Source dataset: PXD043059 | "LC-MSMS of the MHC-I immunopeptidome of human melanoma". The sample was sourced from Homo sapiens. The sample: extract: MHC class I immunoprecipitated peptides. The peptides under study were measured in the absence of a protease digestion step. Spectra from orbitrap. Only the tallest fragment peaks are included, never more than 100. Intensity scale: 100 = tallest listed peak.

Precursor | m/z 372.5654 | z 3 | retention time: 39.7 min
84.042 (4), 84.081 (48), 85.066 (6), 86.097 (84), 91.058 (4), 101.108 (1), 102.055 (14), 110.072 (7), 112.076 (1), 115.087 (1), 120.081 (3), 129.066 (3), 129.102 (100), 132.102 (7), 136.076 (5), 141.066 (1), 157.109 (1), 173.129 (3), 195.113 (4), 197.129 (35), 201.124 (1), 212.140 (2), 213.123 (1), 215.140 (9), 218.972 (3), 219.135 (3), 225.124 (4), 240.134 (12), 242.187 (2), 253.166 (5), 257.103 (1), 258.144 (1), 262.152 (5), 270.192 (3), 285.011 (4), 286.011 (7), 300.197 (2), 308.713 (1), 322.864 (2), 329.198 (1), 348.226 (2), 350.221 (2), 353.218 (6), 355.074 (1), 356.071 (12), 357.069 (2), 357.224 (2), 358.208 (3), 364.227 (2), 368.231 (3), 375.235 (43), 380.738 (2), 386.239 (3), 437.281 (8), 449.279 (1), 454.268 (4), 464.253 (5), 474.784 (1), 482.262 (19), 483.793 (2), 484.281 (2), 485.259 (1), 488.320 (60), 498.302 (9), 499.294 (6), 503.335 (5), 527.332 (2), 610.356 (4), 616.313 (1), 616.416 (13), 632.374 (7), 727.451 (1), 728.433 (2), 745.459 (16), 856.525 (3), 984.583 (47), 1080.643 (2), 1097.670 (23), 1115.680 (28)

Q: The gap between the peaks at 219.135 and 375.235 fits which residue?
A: Measured gap 156.100 versus residue mass 156.101: a match to arginine (R).

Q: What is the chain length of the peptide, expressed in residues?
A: Number of residues: 9.

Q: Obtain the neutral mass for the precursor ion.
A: 1114.674 Da, the result of (m/z minus 1.00728) times 3.

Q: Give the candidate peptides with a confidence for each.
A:
#1 ELKEKLRSI: 99%

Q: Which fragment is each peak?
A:
| m/z | ion |
|---|---|
| 132.102 | y1 |
| 219.135 | y2 |
| 375.235 | y3 |
| 488.320 | y4 |
| 616.416 | y5 |
| 308.713 | y5++ |
| 745.459 | y6 |
| 437.281 | y7++ |
| 449.279 | b7++ |
| 984.583 | b8 |
| 201.124 | y2-H2O |
| 357.224 | y3-H2O |
| 358.208 | y3-NH3 |
| 300.197 | y5-NH3++ |
| 727.451 | y6-H2O |
| 728.433 | y6-NH3 |
| 364.227 | y6-H2O++ |
| 856.525 | y7-NH3 |
| 225.124 | b2-H2O |
| 353.218 | b3-H2O |
| 482.262 | b4-H2O |
| 610.356 | b5-H2O |
| 483.793 | b8-H2O++ |
| 484.281 | b8-NH3++ |
| 102.055 | a1 |
| 215.140 | a2 |
| 1115.680 | precursor |
| 240.134 | KE-H2O internal |
| 242.187 | LK internal |
| 258.144 | KE internal |
| 270.192 | LR internal |
| 368.231 | KEK-H2O internal |
| 386.239 | KEK internal |
| 527.332 | EKLR internal |
| 84.081 | immonium K-NH3 |
| 86.097 | immonium L/I |
| 101.108 | immonium K |

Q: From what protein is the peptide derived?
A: Alpha-2-macroglobulin receptor-associated protein (LRPAP1, P30533), residues 223 to 231.

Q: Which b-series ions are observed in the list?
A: b7 and b8.